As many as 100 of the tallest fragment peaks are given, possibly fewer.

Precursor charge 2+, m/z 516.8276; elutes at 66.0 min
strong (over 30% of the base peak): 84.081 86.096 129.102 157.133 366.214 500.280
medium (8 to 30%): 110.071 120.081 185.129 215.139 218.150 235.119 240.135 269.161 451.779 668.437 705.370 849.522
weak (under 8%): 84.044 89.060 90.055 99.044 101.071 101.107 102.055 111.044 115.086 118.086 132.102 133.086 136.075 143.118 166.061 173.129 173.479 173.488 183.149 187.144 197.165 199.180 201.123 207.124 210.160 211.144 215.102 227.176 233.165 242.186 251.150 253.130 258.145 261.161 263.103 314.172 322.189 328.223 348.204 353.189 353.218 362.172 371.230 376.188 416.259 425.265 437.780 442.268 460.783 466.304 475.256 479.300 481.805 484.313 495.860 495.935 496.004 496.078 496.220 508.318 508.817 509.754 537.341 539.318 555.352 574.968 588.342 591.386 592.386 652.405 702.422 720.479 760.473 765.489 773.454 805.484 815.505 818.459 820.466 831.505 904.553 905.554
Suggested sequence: KVVDFLLKA
ID confidence: confident
Modifications: none | Elemental formula: C50H85N11O12 | Theoretical neutral mass: 1031.6379 Da | Intensity explained: 26% | Precursor neutral mass: 1031.641 Da
Annotation: {"90.06": "y1", "218.15": "y2", "591.39": "y5", "805.48": "y7", "904.55": "y8", "442.27": "b4", "702.42": "b6", "815.51": "b7", "201.12": "y2-NH3", "210.16": "b2-H2O", "211.14": "b2-NH3", "101.11": "a1", "508.32": "precursor-NH3^2+", "84.08": "K-NH3 immonium", "86.10": "L/I immonium", "120.08": "F immonium", "905.55": "y8 M+1"}
Likely co-fragmented peptide: ALEKLLPHI/2 at m/z 517.33, with y1 132.10, b2 185.13, y2 269.16, b3 314.17, y3 366.21, y4 479.30, b5 555.35, y5 592.39, b6 668.44, y6 720.48, b7 765.49, y7 849.52

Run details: Derived from Homo sapiens. These are peptides measured without any protease digest. Which instrument and fragmentation? Orbitrap Fusion and HCD.